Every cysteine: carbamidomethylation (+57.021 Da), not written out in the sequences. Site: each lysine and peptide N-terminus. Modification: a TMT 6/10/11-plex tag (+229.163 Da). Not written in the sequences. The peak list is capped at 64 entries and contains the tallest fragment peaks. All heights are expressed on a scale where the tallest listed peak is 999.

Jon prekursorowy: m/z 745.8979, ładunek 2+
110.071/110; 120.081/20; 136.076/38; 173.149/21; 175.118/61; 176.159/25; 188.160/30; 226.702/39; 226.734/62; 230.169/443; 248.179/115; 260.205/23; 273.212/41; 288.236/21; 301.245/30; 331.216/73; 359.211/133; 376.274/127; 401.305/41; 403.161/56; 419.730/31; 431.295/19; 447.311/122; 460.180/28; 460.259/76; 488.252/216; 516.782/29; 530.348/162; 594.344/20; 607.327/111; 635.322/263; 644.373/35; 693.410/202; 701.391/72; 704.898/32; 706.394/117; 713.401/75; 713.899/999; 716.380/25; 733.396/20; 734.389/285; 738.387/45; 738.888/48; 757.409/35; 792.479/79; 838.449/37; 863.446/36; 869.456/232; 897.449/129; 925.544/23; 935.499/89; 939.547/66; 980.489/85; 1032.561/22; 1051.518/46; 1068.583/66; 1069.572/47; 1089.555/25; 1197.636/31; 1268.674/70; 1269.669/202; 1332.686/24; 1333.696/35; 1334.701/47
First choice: EEFVYM[Oxidation]AK (prob. 0.99)
Modifications: oxidation on M6 | Calculated mass: 1489.7892 Da | Bond coverage: 7 of 7 | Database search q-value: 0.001 | Neutral mass: 1489.781 Da | Order not shown by the fragments: none
Identified fragments: F immonium = 120.08 | Y immonium = 136.08 | intact tag = 230.17 | a1 = 331.22 | b1 = 359.21 | y1 = 376.27 | y2 = 447.31 | a2 = 460.26 | b2 = 488.25 | y3-CH4SO = 530.35 | y3 = 594.34 | a3 = 607.33 | b3 = 635.32 | y4-CH4SO = 693.41 | a4 = 706.39 | p-CH4SO++ = 713.90 | b4-H2O = 716.38 | b4 = 734.39 | y4 = 757.41 | y5-CH4SO = 792.48 | a5 = 869.46 | b5 = 897.45 | y6-CH4SO = 939.55 | b6-CH4SO = 980.49 | b7-CH4SO = 1051.52 | y7-CH4SO = 1068.58 | y7-CH4SO M+1 = 1069.57

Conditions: Source species: Arabidopsis thaliana. Experimental condition: material: whole seedlings. Proteolysis: trypsin. Fragmentation by HCD; spectra measured on Q Exactive.